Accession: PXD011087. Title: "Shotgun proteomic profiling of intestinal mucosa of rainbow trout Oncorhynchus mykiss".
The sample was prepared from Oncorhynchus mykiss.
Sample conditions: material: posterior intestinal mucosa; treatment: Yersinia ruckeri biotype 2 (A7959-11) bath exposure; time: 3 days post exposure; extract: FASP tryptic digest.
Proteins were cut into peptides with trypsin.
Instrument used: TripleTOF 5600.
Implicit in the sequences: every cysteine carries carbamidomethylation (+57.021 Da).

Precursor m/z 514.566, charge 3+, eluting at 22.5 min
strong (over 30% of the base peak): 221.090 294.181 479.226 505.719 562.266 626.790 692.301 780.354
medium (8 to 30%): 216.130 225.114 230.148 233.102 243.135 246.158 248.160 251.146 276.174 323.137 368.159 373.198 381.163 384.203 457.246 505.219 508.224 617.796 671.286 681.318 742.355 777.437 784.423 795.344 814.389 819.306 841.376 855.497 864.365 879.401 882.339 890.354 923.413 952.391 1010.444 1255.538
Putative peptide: SAMEISQNHEMHK (99%)
Modifications: none; Monoisotopic mass: 1540.6762 Da; Bonds covered: 7 of 12; Precursor neutral mass: 1540.676 Da; Order taken from the database: S1-A2, H9-K13
Assignments: 505.72: y8++; 562.27: y9++; 617.80: y10-H2O++; 626.79: y10++; 681.32: y5; 692.30: y11++; 795.34: y6; 923.41: y7; 1010.44: y8